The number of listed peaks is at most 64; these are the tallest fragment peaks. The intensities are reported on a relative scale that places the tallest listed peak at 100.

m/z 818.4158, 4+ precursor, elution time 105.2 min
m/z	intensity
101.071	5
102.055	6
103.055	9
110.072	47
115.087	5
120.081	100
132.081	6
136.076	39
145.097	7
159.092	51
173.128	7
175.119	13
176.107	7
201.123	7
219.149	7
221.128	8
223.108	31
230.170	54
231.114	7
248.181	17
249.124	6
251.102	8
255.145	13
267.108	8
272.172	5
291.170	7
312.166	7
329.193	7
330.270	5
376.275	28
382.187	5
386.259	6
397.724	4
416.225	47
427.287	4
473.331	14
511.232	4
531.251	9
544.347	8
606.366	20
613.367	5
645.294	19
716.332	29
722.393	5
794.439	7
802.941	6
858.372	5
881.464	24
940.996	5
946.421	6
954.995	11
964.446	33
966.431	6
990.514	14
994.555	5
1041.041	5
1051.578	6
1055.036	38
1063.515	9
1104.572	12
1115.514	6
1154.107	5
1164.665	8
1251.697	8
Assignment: SYWK[TMT6plex]SLGISPFHEFAEVVFTANDSGPR
ID confidence: secure
Mods: a TMT 6/10/11-plex tag on K4
Formula: C149[13C]4H221N36[15N]O43
Precursor error: -0.2 ppm
Intensity explained: 79%
Protein's organism: Bos taurus
Order taken from the database: S1-Y2, W3-K4, P10-F14, F19-T20
Peak assignments: imm(E) (102.055); imm(H) (110.072); imm(F) (120.081); imm(Y) (136.076); imm(W) (159.092); int(SL-CO) (173.128); y1 (175.119); int(SL) (201.123); int(FT-CO) (221.128); a2 (223.108); intact tag (230.170); int(FT-H2O) (231.114); int(FT) (249.124); b2 (251.102); y2-NH3 (255.145); int(HE) (267.108); y2 (272.172); y3-NH3 (312.166); y3 (329.193); int(PFH) (382.187); b4(2+) (397.724); y4 (416.225); int(PFHE) (511.232); y5 (531.251); int(WK[TMT6plex]) (544.347); y6 (645.294); y7 (716.332); b4 (794.439); b5 (881.464); b14(2+) (954.995); y9 (964.446); b15(2+) (990.514); b6 (994.555); b7 (1051.578); b16(2+) (1055.036); y10 (1063.515); b17(2+) (1104.572); b18(2+) (1154.107); b8 (1164.665); b9 (1251.697)

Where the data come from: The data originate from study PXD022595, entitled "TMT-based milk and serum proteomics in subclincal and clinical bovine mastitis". The sample comes from Bos taurus. Conditions of this sample: material: serum. Protein digestion was performed with trypsin. These spectra were measured on Q Exactive.